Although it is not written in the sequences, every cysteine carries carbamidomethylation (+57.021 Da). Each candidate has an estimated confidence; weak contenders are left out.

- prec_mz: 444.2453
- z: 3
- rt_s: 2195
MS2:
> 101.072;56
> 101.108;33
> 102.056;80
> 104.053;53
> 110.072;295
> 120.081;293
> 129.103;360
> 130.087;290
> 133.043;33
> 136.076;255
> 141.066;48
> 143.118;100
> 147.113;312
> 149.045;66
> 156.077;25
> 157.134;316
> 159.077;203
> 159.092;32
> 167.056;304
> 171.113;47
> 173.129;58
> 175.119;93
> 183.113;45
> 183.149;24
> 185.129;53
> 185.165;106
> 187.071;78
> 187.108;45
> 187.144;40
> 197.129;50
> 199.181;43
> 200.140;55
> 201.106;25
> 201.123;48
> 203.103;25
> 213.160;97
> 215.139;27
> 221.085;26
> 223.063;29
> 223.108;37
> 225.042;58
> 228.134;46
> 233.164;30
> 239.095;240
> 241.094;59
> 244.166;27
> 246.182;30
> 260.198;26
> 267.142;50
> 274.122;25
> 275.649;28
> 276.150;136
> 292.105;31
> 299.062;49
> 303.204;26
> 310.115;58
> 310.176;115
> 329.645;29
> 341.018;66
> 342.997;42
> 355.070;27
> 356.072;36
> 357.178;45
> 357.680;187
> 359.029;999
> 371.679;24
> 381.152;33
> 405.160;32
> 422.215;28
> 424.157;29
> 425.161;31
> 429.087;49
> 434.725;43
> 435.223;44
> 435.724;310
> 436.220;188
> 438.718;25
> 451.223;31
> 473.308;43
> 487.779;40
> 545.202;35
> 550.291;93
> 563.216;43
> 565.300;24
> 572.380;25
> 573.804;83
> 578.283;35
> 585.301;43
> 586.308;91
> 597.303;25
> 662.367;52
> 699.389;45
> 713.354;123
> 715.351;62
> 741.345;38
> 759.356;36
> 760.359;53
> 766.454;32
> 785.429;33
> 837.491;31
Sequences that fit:
1. AIGDHAGHVGLGVK (99%)
Modified residues: none
Mass error: -0.9 ppm
Order taken from the database: A1-I2, G3-D4, G7-H8, G10-L11
Marked peaks: 101.11: imm(K), 110.07: imm(H), 129.10: y1-H2O, 130.09: y1-NH3, 147.11: y1, 157.13: a2, 185.13: b2, 246.18: y2, 303.20: y3, 357.18: b4, 473.31: y5, 487.78: y10^2, 565.30: y12-NH3^2, 572.38: y6, 573.80: y12^2, 741.35: b8-H2O, 759.36: b8, 766.45: y8, 837.49: y9

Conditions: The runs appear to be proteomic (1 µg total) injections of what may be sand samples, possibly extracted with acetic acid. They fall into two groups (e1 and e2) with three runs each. The proteins were cleaved with trypsin. Peptides were fragmented with HCD.